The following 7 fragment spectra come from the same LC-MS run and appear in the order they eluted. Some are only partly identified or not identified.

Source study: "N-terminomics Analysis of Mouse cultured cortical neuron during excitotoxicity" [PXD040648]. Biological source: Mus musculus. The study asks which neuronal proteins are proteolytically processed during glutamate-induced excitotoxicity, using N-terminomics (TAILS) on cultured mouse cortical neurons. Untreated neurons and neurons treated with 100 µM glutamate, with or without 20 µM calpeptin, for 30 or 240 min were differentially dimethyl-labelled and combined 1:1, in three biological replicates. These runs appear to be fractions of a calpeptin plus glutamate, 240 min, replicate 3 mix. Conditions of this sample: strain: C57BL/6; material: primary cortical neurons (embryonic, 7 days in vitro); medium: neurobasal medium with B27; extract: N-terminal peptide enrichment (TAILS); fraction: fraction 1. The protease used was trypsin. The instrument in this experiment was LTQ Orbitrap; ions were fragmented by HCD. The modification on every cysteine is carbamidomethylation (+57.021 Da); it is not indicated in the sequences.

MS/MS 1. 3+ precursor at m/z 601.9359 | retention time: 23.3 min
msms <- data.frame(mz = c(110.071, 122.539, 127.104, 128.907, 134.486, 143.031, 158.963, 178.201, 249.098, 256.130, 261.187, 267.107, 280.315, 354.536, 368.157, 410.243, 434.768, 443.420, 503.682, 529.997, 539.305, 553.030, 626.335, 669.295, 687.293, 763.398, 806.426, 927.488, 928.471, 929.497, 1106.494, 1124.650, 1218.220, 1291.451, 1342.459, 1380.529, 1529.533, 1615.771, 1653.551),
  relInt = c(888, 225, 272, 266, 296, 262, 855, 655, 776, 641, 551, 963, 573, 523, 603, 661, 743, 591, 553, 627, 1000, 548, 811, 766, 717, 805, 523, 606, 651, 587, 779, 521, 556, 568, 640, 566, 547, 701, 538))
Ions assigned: 539.305 -> y4, 626.335 -> y5, 763.398 -> y6, 1106.494 -> y11, 669.295 -> y13^2, 267.107 -> b2, 368.157 -> b3, 249.098 -> b2-H2O, 110.071 -> immonium H
Call: (ac)-SHTVACGGGGDHSHQVR (high)
Calculated monoisotopic mass: 1802.7867 Da | Share of listed intensity explained: 31% | Organism: Mus musculus | Residues whose order the peaks leave open: S1-H2, A5-C6, G7-D11, H14-R17

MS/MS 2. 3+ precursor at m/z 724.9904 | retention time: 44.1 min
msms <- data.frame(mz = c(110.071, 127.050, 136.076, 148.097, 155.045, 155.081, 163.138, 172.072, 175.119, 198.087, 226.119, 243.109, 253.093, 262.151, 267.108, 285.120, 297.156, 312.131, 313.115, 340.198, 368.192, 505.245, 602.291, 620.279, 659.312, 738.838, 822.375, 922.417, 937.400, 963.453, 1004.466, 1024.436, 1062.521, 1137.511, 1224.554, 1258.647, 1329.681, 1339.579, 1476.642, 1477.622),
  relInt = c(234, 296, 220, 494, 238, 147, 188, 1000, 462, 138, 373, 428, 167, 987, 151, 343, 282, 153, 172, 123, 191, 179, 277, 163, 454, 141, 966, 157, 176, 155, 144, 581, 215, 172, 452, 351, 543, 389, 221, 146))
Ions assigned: 175.119 -> y1, 262.151 -> y2, 602.291 -> y5, 659.312 -> y6, 822.375 -> y7, 937.400 -> y8, 1024.436 -> y9, 1137.511 -> y10, 1224.554 -> y11, 1339.579 -> y12, 1476.642 -> y13, 922.417 -> y18^2, 172.072 -> b2, 243.109 -> b3, 155.045 -> b2-NH3, 312.131 -> b4-H2O, 313.115 -> b4-NH3, 155.081 -> internal PG, 226.119 -> internal PQ, 253.093 -> internal HD, 297.156 -> internal PGAA, 368.192 -> internal PGAAA, 110.071 -> immonium H, 136.076 -> immonium Y
Call: GNASPGAAAHDSISDYGPQDSR (very high)
Calculated monoisotopic mass: 2171.9468 Da | Share of listed intensity explained: 70% | Organism: Mus musculus | Residues whose order the peaks leave open: G1-N2, P5-A9, P18-D20

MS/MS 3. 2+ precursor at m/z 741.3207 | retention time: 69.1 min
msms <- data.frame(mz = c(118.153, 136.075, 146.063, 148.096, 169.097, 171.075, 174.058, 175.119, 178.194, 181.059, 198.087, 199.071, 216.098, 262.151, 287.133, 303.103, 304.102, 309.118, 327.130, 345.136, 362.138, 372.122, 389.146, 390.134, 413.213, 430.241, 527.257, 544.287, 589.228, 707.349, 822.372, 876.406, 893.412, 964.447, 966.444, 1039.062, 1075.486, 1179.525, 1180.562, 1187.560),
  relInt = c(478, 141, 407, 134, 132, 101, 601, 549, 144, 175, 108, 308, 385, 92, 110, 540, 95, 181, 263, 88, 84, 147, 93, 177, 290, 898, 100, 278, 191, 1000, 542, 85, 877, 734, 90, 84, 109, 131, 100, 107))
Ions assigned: 175.119 -> y1, 262.151 -> y2, 430.241 -> y4, 544.287 -> y5, 707.349 -> y6, 822.372 -> y7, 893.412 -> y8, 964.447 -> y9, 1179.525 -> y11, 174.058 -> b1, 303.103 -> b2, 390.134 -> b3, 589.228 -> b5, 413.213 -> y4-NH3, 527.257 -> y5-NH3, 1075.486 -> y10-NH3, 372.122 -> b3-H2O, 146.063 -> a1, 362.138 -> a3, 169.097 -> internal PA, 198.087 -> internal SQ-H2O, 216.098 -> internal SQ, 287.133 -> internal SQA, 136.075 -> immonium Y
Call: (ac)-MESQAADYNPASR (very high)
Calculated monoisotopic mass: 1480.6253 Da | Share of listed intensity explained: 77% | Organism: Mus musculus | Residues whose order the peaks leave open: P10-A11

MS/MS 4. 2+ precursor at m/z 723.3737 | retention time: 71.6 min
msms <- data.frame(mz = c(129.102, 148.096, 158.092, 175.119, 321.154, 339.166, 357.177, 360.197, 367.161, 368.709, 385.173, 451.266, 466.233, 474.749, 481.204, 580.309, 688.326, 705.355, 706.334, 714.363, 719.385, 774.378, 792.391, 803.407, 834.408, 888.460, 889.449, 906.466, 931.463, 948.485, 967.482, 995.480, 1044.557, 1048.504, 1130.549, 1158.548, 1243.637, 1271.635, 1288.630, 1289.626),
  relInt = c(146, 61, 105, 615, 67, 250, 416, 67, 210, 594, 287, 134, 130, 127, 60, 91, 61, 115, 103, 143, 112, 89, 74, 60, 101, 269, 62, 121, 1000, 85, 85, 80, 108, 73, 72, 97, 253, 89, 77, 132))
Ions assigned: 175.119 -> y1, 451.266 -> y3, 580.309 -> y4, 948.485 -> y7, 474.749 -> y7^2, 385.173 -> b4, 995.480 -> b9, 1158.548 -> b10, 1271.635 -> b11, 158.092 -> y1-NH3, 719.385 -> y5-NH3, 834.408 -> y6-NH3, 931.463 -> y7-NH3, 466.233 -> y7-NH3^2, 1044.557 -> y8-NH3, 367.161 -> b4-H2O, 357.177 -> a4, 967.482 -> a9, 1130.549 -> a10, 1243.637 -> a11, 714.363 -> prec-H2O^2, 774.378 -> internal PDREYL
Call: (pyro)-QSSVIPDREYLR (very high)
Calculated monoisotopic mass: 1444.7310 Da | Share of listed intensity explained: 65% | Organism: Mus musculus | Residues whose order the peaks leave open: Q1-V4, P6-R8

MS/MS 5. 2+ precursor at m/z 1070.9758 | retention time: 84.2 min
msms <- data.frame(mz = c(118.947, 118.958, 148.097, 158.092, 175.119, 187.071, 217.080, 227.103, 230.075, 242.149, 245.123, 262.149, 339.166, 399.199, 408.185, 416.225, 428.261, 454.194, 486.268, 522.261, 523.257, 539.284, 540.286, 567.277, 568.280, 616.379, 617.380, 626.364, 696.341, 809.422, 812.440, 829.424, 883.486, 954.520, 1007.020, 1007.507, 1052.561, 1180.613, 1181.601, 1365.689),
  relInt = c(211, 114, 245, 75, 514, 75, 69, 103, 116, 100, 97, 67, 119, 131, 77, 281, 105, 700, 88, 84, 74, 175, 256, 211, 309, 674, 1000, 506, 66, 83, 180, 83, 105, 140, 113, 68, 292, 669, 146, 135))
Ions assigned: 175.119 -> y1, 416.225 -> y4, 626.364 -> y6, 812.440 -> y7, 883.486 -> y8, 954.520 -> y9, 1180.613 -> y11, 1365.689 -> y13, 158.092 -> y1-NH3, 399.199 -> y4-NH3, 217.080 -> a2
Call: EDGESEEGQPEAAWPLPSGR (high)
Calculated monoisotopic mass: 2139.9345 Da | Share of listed intensity explained: 32% | Organism: Mus musculus | Residues whose order the peaks leave open: E1-E7, G8-Q9, P10-E11, P15-L16, P17-G19

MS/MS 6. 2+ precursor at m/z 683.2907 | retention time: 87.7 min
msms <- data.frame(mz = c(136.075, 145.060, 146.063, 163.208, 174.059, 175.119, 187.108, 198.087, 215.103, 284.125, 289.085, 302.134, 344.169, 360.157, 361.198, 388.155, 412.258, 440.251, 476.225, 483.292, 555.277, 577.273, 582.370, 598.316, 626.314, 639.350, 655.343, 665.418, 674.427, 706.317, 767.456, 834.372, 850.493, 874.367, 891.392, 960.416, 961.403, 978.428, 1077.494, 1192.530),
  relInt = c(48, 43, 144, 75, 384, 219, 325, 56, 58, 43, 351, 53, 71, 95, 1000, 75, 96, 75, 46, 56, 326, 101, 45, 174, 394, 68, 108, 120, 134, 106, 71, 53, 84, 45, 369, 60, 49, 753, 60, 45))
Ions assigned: 175.119 -> y1, 361.198 -> y2, 476.225 -> y3, 577.273 -> y4, 706.317 -> y5, 834.372 -> y6, 891.392 -> y7, 978.428 -> y8, 1077.494 -> y9, 1192.530 -> y10, 174.059 -> b1, 289.085 -> b2, 388.155 -> b3, 344.169 -> y2-NH3, 874.367 -> y7-NH3, 960.416 -> y8-H2O, 961.403 -> y8-NH3, 146.063 -> a1, 360.157 -> a3, 145.060 -> internal SG, 187.108 -> internal VS, 215.103 -> internal DV, 284.125 -> internal DVS-H2O, 302.134 -> internal DVS
Call: (ac)-MDVSGQETDWR (very high)
Calculated monoisotopic mass: 1364.5667 Da | Share of listed intensity explained: 70% | Organism: Mus musculus | Residues whose order the peaks leave open: none

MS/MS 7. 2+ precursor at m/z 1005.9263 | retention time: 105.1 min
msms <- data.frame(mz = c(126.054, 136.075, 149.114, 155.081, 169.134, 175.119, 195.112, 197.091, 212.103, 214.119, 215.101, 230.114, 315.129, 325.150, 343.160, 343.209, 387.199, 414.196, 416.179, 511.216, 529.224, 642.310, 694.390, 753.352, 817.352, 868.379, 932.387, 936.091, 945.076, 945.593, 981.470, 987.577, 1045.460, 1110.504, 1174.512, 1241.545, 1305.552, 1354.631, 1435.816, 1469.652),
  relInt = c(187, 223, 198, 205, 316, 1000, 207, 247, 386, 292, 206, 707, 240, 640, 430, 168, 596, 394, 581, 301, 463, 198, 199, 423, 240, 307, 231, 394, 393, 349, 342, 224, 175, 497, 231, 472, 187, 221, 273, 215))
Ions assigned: 175.119 -> y1, 387.199 -> y3, 215.101 -> b2, 343.160 -> b3, 414.196 -> b4, 529.224 -> b5, 642.310 -> b6, 197.091 -> b2-H2O, 325.150 -> b3-H2O, 511.216 -> b5-H2O, 315.129 -> internal QAD, 416.179 -> internal TQAD
Call: (ac)-ATQADLM(ox)ELDM(ox)AMEPDR (low); else (ac)-ATQADLM(ox)ELDMAM(ox)EPDR (very low); else (ac)-ATQADLMELDM(ox)AM(ox)EPDR (very low)
Too few site-determining ions to place the modification firmly.
Organism: Mus musculus